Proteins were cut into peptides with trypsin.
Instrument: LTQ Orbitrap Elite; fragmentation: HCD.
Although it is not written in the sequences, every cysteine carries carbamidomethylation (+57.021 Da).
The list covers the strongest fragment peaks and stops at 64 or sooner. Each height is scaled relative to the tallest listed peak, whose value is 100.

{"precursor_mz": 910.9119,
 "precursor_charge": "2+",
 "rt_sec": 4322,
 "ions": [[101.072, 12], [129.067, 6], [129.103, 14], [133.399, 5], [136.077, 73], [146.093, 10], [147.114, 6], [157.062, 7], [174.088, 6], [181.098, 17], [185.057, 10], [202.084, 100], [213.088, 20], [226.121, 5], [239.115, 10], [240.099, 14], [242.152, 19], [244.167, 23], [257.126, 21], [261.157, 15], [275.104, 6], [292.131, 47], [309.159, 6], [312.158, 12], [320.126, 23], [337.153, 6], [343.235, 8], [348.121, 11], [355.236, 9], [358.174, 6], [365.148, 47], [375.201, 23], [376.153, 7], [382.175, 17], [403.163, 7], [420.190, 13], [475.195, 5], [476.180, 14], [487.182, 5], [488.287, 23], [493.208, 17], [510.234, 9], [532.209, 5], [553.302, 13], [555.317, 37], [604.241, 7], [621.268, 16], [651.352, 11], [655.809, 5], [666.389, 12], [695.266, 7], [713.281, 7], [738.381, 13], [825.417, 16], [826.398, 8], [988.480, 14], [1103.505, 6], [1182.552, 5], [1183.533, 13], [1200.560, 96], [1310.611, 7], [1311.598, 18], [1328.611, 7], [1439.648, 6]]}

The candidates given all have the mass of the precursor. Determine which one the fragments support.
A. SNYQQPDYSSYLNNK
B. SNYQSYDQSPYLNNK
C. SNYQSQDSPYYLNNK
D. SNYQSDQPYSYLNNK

Choose A, SNYQQPDYSSYLNNK.

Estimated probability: 99%
What each peak is: 101.072: imm Q | 129.103: y1-H2O | 136.077: imm Y | 147.114: y1 | 174.088: a2 | 185.057: b2-NH3 | 202.084: b2 | 213.088: internal PD | 226.121: internal QP | 257.126: internal QQ | 261.157: y2 | 292.131: internal YQ | 337.153: a3 | 348.121: b3-NH3 | 358.174: y3-NH3 | 365.148: b3 | 375.201: y3 | 376.153: internal PDY | 420.190: internal YQQ | 475.195: b4-H2O | 476.180: b4-NH3 | 488.287: y4 | 493.208: b4 | 604.241: b5-NH3 | 621.268: b5 | 651.352: y5 | 655.809: y11-H2O^2 | 713.281: internal PDYSSY | 738.381: y6 | 825.417: y7 | 988.480: y8 | 1103.505: y9 | 1182.552: y10-H2O | 1183.533: y10-NH3 | 1200.560: y10 | 1310.611: y11-H2O | 1311.598: y11-NH3 | 1328.611: y11 | 1439.648: y12-NH3